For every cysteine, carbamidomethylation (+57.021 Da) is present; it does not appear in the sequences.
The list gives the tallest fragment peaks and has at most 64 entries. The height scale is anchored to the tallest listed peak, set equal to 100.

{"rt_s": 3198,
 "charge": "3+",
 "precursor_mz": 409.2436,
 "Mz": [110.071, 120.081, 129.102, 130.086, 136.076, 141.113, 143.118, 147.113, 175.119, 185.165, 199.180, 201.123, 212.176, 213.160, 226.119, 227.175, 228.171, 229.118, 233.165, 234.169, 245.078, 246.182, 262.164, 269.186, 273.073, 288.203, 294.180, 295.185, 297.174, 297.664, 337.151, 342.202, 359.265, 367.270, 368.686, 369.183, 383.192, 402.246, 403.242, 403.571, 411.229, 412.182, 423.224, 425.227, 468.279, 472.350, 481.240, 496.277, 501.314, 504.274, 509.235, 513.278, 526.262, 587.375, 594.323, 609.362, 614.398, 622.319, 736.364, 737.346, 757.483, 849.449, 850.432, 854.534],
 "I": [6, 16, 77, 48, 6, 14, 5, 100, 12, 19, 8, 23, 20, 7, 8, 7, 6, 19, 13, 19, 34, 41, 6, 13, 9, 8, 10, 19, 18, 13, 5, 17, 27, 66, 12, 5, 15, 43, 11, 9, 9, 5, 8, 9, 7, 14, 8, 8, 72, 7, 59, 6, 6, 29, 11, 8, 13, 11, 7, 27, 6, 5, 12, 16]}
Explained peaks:
| m/z | ion |
|---|---|
| 147.113 | y1 |
| 246.182 | y2 |
| 359.265 | y3 |
| 472.350 | y4 |
| 587.375 | y5 |
| 757.483 | y7 |
| 854.534 | y8 |
| 526.262 | b5 |
| 129.102 | y1-H2O |
| 130.086 | y1-NH3 |
| 228.171 | y2-H2O |
| 226.119 | b4-H2O^2 |
| 509.235 | b5-NH3 |
| 622.319 | b6-NH3 |
| 736.364 | b7-H2O |
| 737.346 | b7-NH3 |
| 368.686 | b7-H2O^2 |
| 849.449 | b8-H2O |
| 850.432 | b8-NH3 |
| 425.227 | b8-H2O^2 |
| 403.242 | p-H2O^3 |
| 403.571 | p-NH3^3 |
| 342.202 | int(IDI) |
| 383.192 | int(PGID) |
| 496.277 | int(PGIDI) |
| 609.362 | int(PGIDII) |
First choice: QDKPGIDIIVK
Assignment confidence: very high, 99%
PTMs: none | Chemical formula: C55H96N14O17 | Precursor error: +1.0 ppm | Explained intensity: 50% | Backbone bonds with an ion: 8 of 10 | Taxon: Dehalobacter restrictus | Measured neutral mass: 1224.709 Da

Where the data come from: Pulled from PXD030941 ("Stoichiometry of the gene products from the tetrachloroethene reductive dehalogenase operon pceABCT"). This sample is of Dehalobacter restrictus origin. Peptides were generated by digestion with trypsin. MS2 spectra: HCD, acquired on Orbitrap Exploris 480.